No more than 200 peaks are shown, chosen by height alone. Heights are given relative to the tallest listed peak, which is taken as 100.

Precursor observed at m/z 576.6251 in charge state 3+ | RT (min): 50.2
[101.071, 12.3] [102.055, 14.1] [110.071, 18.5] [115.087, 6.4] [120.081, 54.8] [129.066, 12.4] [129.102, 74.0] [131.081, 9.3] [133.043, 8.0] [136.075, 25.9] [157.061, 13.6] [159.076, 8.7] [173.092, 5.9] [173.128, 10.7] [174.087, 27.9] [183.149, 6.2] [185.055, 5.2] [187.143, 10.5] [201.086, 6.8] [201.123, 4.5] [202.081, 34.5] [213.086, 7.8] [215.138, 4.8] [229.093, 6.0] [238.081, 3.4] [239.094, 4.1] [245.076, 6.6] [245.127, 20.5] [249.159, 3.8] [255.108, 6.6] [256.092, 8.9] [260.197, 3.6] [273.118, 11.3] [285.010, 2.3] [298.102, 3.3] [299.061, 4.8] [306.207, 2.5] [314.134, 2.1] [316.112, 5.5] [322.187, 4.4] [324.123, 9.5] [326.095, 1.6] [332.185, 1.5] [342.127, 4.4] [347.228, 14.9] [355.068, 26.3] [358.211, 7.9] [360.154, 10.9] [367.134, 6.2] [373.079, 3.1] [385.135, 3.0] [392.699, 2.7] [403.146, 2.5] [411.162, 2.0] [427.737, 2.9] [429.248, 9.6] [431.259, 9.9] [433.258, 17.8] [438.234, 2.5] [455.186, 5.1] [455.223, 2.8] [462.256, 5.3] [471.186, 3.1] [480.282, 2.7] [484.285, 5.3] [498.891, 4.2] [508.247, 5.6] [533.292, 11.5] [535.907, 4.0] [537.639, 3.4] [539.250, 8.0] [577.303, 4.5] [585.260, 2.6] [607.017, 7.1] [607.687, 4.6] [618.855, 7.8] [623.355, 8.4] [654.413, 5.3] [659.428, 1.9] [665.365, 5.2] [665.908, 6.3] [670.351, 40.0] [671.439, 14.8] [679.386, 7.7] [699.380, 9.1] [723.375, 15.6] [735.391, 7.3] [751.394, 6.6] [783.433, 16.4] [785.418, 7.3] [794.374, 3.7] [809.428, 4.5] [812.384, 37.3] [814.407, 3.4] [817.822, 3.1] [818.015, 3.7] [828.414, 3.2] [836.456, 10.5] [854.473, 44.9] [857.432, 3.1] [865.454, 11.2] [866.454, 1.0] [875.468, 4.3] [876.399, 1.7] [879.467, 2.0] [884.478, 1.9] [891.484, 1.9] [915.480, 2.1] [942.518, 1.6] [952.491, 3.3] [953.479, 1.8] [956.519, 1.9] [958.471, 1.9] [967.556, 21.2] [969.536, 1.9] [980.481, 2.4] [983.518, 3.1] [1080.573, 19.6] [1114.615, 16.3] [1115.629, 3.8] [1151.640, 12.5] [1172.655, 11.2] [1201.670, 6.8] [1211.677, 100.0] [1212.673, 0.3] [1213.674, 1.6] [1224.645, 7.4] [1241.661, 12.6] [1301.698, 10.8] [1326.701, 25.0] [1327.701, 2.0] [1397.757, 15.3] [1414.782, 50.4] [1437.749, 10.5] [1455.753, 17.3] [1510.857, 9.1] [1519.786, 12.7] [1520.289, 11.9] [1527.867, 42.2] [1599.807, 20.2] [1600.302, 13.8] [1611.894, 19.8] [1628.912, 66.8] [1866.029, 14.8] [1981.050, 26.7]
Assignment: NSAEDPFIAIHADSKL [0.99]
Monoisotopic mass: 1726.8526 Da
Neutral mass: 1726.853 Da
Order not shown by the fragments: N1-S2, K15-L16
Fragment assignments: y11 (1211.677); imm. F (120.081); y8 (854.473); y6 (670.351); b2 (202.081); a2 (174.087); y12 (1326.701); y9 (967.556); a3 (245.127); imm. H (110.071); y13 (1455.753); y7 (783.433); y10 (1114.615); y3 (347.228); imm. E (102.055); y5 (533.292); b3 (273.118); internal DPF (360.154); y13-18 (1437.749); y8-18 (836.456); internal PFIA (429.248); b3-17 (256.092); internal PFI (358.211); b3-18 (255.108); internal AED (316.112); y9^2+ (484.285); y4 (462.256); b2-17 (185.055); internal EDP (342.127); internal AIH (322.187); y2 (260.197); internal AED-18 (298.102); b4-17 (385.135); y8^2+ (427.737); internal SAED (403.146); y12 isotope (1327.701); internal HADS (411.162); y11 isotope (1212.673)

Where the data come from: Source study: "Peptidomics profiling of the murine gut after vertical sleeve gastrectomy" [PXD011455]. The sample under study is from Mus musculus. Sample conditions: extract: 80% acetonitrile supernatant, HLB solid phase extraction, reduced and alkylated peptides. Digestion protocol: none (no protease). For these measurements the instrument was Q Exactive.